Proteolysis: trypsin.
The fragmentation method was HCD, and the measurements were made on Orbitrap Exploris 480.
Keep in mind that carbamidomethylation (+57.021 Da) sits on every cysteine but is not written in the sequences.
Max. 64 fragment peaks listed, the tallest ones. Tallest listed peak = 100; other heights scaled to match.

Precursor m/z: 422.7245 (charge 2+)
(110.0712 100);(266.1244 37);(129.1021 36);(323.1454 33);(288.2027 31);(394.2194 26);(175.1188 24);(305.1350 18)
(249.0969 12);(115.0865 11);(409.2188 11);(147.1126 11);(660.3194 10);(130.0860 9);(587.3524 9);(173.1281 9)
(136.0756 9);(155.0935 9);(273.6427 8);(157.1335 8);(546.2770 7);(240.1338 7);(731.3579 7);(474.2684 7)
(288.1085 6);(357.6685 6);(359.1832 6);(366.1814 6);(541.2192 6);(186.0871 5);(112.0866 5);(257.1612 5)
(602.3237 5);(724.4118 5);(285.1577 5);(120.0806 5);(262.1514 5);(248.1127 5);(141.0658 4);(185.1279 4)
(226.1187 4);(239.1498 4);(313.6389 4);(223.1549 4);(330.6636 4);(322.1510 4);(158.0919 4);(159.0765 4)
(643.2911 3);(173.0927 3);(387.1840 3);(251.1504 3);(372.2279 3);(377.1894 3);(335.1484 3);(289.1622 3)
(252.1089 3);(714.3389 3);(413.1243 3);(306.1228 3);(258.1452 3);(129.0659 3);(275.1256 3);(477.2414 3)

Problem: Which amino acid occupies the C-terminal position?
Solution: R, that is, arginine.

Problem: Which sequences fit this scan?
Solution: {"LANHFSR": "99%"}

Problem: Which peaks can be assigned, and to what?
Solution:
175.1188: y1
262.1514: y2
409.2188: y3
546.2770: y4
273.6427: y4^2
660.3194: y5
330.6636: y5^2
731.3579: y6
366.1814: y6^2
185.1279: b2
158.0919: y1-NH3
643.2911: y5-NH3
322.1510: y5-NH3^2
357.6685: y6-NH3^2
157.1335: a2
323.1454: internal ANH
110.0712: immonium H
112.0866: immonium R-NH3
120.0806: immonium F

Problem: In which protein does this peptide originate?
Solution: F-actin-uncapping protein LRRC16A (Carmil1, Q6EDY6), residues 868 to 874.

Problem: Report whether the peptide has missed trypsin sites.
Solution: Count: 0.

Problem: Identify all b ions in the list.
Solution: b2.

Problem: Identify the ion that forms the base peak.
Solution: The signal at m/z 110.0712 corresponds to immonium H, namely the immonium ion of histidine.